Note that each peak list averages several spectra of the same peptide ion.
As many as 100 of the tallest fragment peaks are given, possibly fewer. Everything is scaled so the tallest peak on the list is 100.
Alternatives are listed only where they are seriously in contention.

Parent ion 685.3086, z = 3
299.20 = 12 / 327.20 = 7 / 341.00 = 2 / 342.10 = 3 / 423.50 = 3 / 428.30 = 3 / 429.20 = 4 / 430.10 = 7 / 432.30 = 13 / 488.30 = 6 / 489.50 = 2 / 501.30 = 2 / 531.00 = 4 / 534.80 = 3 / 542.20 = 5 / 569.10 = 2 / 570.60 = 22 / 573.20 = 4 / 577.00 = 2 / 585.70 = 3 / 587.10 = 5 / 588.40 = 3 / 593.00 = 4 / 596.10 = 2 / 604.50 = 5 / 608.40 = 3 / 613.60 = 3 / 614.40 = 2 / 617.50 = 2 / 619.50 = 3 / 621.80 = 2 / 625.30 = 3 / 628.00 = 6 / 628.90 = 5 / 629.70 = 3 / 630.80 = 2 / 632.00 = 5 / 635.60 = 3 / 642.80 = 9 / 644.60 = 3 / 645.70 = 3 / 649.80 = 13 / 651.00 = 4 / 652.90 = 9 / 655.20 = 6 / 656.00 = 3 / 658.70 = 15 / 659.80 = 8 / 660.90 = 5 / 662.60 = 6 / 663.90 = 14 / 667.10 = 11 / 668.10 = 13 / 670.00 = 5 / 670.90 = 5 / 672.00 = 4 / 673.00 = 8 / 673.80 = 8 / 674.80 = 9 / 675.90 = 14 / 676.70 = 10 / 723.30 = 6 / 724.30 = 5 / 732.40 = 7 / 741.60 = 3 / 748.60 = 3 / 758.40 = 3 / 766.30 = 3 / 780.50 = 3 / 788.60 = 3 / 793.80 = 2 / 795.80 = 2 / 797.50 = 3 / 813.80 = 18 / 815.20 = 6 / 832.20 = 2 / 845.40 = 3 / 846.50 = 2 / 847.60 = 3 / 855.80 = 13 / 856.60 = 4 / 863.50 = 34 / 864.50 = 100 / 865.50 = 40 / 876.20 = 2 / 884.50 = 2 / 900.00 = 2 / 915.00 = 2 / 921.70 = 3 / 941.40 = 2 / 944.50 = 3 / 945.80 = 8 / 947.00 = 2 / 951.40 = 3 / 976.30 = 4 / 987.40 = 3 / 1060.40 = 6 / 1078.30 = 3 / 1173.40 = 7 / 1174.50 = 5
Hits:
1. YYTYQQAC[+57.0215]IPYDGFHK (0.99)
PTMs: carbamidomethylation on C8; Chemical formula: C96H128N22O27S; Calculated monoisotopic mass: 2052.9040 Da; Explained intensity: 33%; Bond coverage: 6 of 15; Protein match: Inactive metallocarboxypeptidase ecm14 (ecm14, O74818); Residues: 419-434
Marked peaks: [(864.50, "y14^2+"), (863.50, "y7"), (813.80, "y13^2+"), (432.30, "y7^2+"), (668.10, "y11^2+"), (855.80, "y14-H2O^2+ or y14-NH3^2+"), (299.20, "a2"), (327.20, "b2"), (488.30, "y4"), (428.30, "b3"), (766.30, "y6")]

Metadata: The sample was sourced from Schizosaccharomyces pombe. MS2 fragmentation method: CID. Fragment m/z values are accurate only to about 0.5.